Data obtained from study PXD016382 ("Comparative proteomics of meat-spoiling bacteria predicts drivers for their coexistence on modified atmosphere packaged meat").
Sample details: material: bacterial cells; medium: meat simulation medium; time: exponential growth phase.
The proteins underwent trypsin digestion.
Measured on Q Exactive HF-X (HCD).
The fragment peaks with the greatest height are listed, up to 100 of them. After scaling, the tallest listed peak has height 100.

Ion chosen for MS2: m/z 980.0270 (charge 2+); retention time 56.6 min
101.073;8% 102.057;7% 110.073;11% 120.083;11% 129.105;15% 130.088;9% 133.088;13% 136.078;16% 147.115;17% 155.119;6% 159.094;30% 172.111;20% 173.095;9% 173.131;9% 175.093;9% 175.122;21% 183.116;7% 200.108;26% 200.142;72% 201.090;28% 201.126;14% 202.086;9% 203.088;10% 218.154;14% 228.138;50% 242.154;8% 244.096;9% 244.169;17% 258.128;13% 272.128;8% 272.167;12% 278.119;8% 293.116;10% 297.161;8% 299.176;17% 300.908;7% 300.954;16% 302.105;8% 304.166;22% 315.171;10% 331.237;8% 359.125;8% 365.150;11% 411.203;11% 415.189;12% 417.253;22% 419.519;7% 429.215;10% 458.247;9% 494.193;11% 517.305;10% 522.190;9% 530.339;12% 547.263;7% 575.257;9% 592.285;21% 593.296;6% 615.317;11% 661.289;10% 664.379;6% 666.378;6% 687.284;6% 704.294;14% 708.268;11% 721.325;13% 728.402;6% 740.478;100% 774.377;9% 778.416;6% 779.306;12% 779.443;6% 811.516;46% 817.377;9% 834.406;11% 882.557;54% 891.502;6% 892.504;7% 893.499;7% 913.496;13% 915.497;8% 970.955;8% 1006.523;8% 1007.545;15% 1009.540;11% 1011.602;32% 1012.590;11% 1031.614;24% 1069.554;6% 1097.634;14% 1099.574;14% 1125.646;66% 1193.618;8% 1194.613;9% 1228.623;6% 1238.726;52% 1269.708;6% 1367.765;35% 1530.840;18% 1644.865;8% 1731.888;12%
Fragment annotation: 740.48 (y6) | 200.14 (a2) | 1125.65 (y10) | 882.56 (y8) | 1238.73 (y11) | 228.14 (b2) | 811.52 (y7) | 1367.77 (y12) | 1011.60 (y9) | 201.09 (internal-EA) | 417.25 (y3) | 304.17 (y2) | 592.29 (b5) | 175.12 (y1) | 1530.84 (y13) | 136.08 (immonium Y) | 201.13 (internal-IS) | 704.29 (b6-NH3) | 721.33 (b6) | 530.34 (y4) | 365.15 (internal-SNY) | 411.20 (b4-H2O) | 494.19 (internal-SNYE) | 834.41 (b7) | 315.17 (b3) | 293.12 (internal-YE) | 429.22 (b4) | 575.26 (b5-NH3) | 202.09 (internal-SN) | 173.10 (internal-EA-CO) | 173.13 (internal-IS-CO) | 244.10 (internal-NE) | 817.38 (b7-NH3) | 272.13 (internal-EAA) | 278.12 (internal-NY) | 297.16 (b3-H2O) | 102.06 (immonium E) | 183.12 (internal-IS-H2O)
Interpretation: NISNYELNEAAPLLIER - 0.99
Molecular formula: C86H139N23O29 | Theoretical neutral mass: 1958.0109 Da | Matched intensity: 57% | Cleavages seen: 14 of 16 | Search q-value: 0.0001 | Observed mass: 1958.039 Da | Order taken from the database: N1-I2, P12-L13